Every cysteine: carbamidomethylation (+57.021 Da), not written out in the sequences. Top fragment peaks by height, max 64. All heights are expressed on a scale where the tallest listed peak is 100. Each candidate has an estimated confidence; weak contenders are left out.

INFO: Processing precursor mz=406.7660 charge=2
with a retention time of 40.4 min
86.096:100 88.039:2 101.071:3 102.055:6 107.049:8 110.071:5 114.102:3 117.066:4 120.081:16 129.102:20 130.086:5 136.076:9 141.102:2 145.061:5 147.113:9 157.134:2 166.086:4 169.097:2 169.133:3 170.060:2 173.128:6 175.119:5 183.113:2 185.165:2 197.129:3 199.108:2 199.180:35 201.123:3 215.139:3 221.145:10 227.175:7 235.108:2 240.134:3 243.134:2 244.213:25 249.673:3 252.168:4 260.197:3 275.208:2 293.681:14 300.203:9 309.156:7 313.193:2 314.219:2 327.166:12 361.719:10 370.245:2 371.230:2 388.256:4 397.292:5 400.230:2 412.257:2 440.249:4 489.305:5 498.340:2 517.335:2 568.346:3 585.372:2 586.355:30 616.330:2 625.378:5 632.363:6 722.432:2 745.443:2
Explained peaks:
- 147.11: y1 +K
- 260.20: y2 +I
- 388.26: y3 +Q
- 489.31: y4 +T
- 586.36: y5 +P
- 293.68: y5(2+)
- 227.18: b2 +II
- 129.10: y1-18
- 130.09: y1-17
- 370.25: y3-18
- 371.23: y3-17
- 568.35: y5-18
- 199.18: a2
- 199.11: int(PT)
- 309.16: int(PTQ-18)
- 327.17: int(PTQ)
- 440.25: int(IPTQ)
- 86.10: Imm-L/I
- 101.07: Imm-Q
First choice: IIPTQIK (confident)
Monoisotopic mass: 811.5167 Da
Error: +0.9 ppm
Explained intensity: 57%
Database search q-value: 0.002
Protein match: AP5B1 C-terminal domain-containing protein (EHI_023480, C4LUQ7)
Position in protein: 904-910
Taxon: Entamoeba histolytica

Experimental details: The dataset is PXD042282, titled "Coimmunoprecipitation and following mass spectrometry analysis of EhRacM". Sampled organism(s): Entamoeba histolytica HM-1:IMSS. Conditions of this sample: strain: HM-1:IMSS; material: trophozoites; genotype: HA-EhRacM overexpression; treatment: DSP crosslinking; medium: BIS medium; extract: anti-HA co-immunoprecipitation eluate. The peptides come from proteins digested with trypsin. Acquired on Orbitrap Fusion Lumos.